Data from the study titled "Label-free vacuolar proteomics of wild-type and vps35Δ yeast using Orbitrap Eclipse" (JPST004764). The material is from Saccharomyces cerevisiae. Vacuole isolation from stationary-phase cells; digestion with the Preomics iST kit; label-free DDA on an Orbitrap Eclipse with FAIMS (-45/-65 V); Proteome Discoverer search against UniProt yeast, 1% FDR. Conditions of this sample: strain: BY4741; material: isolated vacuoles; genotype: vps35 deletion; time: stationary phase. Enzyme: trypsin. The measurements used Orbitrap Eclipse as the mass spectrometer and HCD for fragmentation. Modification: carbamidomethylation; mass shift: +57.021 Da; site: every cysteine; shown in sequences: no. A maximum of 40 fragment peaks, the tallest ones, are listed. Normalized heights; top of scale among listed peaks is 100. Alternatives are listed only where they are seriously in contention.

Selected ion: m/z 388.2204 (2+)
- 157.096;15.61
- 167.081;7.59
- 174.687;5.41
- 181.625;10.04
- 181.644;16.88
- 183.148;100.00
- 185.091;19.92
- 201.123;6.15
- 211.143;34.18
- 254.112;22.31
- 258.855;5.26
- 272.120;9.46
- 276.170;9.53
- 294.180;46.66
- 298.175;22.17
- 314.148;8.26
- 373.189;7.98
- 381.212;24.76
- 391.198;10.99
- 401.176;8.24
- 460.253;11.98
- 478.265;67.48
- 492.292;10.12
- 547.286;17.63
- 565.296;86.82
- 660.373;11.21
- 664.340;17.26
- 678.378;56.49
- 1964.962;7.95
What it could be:
* PLSPSFK, probability 0.99
PTMs: none
Formula: C37H58N8O10
Precursor error: -1.7 ppm
Intensity explained: 79%
Backbone bonds with an ion: 5 of 6
Source protein: Carboxypeptidase S (CPS1, P27614)
Precursor neutral mass: 774.426 Da
Termini: one end was not made by the enzyme
Order taken from the database: F6-K7
Interpreted peaks: internal-SP-CO (157.10), internal-SP-H2O (167.08), a2 (183.15), internal-SP (185.09), internal-LS (201.12), b2 (211.14), y2-H2O (276.17), y2 (294.18), b3 (298.18), y3 (381.21), y4-H2O (460.25), y4 (478.27), y5-H2O (547.29), y5 (565.30), y6-H2O (660.37), y6 (678.38)